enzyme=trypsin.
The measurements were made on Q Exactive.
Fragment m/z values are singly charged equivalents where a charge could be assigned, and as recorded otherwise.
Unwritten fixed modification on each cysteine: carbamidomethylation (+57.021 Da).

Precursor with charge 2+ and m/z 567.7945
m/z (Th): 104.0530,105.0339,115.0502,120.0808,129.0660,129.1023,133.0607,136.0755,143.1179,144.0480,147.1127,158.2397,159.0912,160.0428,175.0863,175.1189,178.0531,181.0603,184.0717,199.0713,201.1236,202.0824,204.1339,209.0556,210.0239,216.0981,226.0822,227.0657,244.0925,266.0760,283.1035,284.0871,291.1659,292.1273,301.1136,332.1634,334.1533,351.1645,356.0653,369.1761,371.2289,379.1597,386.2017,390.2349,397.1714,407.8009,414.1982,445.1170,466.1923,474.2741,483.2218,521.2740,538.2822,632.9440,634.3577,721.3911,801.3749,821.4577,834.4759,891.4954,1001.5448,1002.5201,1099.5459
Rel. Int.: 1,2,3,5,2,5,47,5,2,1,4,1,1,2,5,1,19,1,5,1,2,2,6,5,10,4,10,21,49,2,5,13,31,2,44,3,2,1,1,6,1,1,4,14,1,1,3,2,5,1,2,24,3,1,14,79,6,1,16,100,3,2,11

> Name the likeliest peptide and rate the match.
DQGLSIMVSGK (99%)

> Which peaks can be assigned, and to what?
y9 (891.4954); y7 (721.3911); b2 (244.0925); b3 (301.1136); y3 (291.1659); y5 (521.2740); b2-NH3 (227.0657); y8 (834.4759); y4 (390.2349); y6 (634.3577); b3-NH3 (284.0871); b2-H2O (226.0822); y2 (204.1339); b3-H2O (283.1035); y1-H2O (129.1023); a4 (386.2017); y1 (147.1127); a2 (216.0981); int(SIM) (332.1634); b4 (414.1982); y10-H2O (1001.5448); y10-NH3 (1002.5201); b5-H2O (483.2218); int(LS) (201.1236); b4-NH3 (397.1714); imm. M (104.0530); int(GLSI) (371.2289)

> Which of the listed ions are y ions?
y1, y2, y3, y4, y5, y6, y7, y8 and y9.

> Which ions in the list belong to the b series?
b2, b3 and b4.

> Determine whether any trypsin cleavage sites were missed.
Missed cleavages: none.